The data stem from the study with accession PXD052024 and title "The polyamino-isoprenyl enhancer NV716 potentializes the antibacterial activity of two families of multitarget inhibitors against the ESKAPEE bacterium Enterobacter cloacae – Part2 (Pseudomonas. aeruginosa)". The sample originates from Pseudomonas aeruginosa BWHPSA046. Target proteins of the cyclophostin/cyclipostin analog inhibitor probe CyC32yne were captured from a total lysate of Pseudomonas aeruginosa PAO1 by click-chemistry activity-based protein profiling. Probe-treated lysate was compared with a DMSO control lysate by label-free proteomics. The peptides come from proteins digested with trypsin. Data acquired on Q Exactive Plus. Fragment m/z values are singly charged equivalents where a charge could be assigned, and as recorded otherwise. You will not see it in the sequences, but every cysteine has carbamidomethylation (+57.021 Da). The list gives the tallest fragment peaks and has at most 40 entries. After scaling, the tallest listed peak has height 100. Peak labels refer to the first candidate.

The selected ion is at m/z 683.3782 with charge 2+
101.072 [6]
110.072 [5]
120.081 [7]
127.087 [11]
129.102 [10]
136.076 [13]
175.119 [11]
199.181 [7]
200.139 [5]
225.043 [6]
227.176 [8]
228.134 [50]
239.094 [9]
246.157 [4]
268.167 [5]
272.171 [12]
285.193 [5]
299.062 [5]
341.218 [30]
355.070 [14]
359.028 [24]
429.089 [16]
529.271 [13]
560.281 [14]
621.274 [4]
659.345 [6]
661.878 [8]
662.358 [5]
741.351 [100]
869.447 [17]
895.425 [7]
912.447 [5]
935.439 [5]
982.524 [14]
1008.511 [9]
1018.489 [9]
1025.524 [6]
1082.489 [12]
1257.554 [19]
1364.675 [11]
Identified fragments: 175.119 (y(1)), 272.171 (y(2)), 529.271 (y(4)), 741.351 (y(6)), 912.447 (y(7)), 1025.524 (y(8)), 228.134 (b(2)), 341.218 (b(3)), 895.425 (y(7)-NH3), 1008.511 (y(8)-NH3), 200.139 (a(2)), 199.181 (int IL-CO), 227.176 (int IL), 285.193 (int LK[+43.0058]), 101.072 (immonium Q)
Sequence: LNILK[+43.0058]PDQEPR
Reliability: 90%
Also possible: none in contention
Mods: carbamylation on K5
Error: +0.5 ppm
Intensity explained: 52%
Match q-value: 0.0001
Taxon: Pseudomonas aeruginosa